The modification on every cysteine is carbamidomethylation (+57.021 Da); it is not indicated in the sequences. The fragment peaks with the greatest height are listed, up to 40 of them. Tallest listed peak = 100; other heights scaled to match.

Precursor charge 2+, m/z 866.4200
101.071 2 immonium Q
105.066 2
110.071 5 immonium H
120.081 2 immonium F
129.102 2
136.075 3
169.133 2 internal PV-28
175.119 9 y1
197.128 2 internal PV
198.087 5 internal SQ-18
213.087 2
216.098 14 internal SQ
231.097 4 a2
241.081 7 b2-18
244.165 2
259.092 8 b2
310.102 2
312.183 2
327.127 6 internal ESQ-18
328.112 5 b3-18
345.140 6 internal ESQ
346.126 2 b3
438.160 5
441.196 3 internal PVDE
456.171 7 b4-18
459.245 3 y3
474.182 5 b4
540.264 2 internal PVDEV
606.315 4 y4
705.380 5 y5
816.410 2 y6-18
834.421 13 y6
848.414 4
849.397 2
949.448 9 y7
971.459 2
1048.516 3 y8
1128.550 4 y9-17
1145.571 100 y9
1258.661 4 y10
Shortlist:
1) EESQIPVDEVFFHR (99%)
PTMs: none | Mass error: -0.5 ppm | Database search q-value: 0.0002 | Precursor neutral mass: 1730.825 Da | Order not shown by the fragments: F12-H13

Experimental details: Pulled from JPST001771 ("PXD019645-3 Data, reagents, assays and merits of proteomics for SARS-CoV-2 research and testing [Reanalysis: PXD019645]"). Experimental condition: material: cells. The peptides come from proteins digested with trypsin. Measured on Orbitrap Fusion Lumos.